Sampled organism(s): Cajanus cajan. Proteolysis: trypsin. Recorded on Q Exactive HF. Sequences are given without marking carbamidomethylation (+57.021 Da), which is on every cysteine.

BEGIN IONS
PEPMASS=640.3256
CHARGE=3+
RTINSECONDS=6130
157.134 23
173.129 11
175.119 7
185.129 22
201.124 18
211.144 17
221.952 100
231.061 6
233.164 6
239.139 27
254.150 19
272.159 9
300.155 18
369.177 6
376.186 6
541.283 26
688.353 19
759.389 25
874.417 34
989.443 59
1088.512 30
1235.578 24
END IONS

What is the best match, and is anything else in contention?
LASLADLFVN(+0.98)DAFGTAHR
Reliability: almost certain, 99%

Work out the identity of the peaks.
y1 (175.12), y5 (541.28), y6 (688.35), y7 (759.39), y8 (874.42), y9 (989.44), y10 (1088.51), y11 (1235.58), b2 (185.13), b3 (272.16), b3-H2O (254.15), a2 (157.13), int. SL-CO (173.13), int. SL (201.12), int. N(+0.98)D (231.06), int. LAD (300.16), int. DLF (376.19)

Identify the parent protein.
Phosphoglycerate kinase (KK1_046179, A0A151QRT5), residues 216 to 233.